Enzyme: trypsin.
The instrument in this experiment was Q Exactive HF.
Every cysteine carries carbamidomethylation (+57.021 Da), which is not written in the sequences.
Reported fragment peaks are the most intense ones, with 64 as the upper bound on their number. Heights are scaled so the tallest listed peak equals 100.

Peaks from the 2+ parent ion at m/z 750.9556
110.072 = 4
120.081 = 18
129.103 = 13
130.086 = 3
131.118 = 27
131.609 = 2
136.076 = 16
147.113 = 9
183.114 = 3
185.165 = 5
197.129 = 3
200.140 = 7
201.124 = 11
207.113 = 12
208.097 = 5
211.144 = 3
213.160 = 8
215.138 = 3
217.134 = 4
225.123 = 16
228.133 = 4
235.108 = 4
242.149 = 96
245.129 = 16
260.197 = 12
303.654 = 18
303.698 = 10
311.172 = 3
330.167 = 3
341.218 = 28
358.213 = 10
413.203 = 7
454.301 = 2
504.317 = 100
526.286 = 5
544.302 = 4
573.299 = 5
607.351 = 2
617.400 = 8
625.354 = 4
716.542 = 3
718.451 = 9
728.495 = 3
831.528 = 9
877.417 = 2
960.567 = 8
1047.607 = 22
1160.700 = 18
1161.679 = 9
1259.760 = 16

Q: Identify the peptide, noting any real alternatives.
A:
1. LQVLSELTIPFLK	very high

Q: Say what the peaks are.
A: y4 = 504.32, b2 = 242.15, b3 = 341.22, y9 = 1047.61, immonium F = 120.08, y10 = 1160.70, int PF = 245.13, y11 = 1259.76, b2-NH3 = 225.12, y1-H2O = 129.10, y2 = 260.20, int LS = 201.12, int IPF = 358.21, y1 = 147.11, y7 = 831.53, y6 = 718.45, int VL = 213.16, y5 = 617.40, y8 = 960.57, int QV-CO = 200.14, int VL-CO = 185.17, int QV = 228.13, int PF-CO = 217.13, int LSE = 330.17, int IP = 211.14, int LT-H2O = 197.13, int LS-H2O = 183.11, y1-NH3 = 130.09, int LT = 215.14, b4 = 454.30

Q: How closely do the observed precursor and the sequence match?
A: By calculation the m/z is 750.9554, which means an error of +0.2 ppm.

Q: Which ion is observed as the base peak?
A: Identity of m/z 504.317: y4 - the last 4 residues (PFLK), charge 1+.

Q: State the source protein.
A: Ribosomal RNA small subunit methyltransferase G (rsmG, Q93D95), residues 153 to 165.

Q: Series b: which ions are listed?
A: b2, b3 and b4.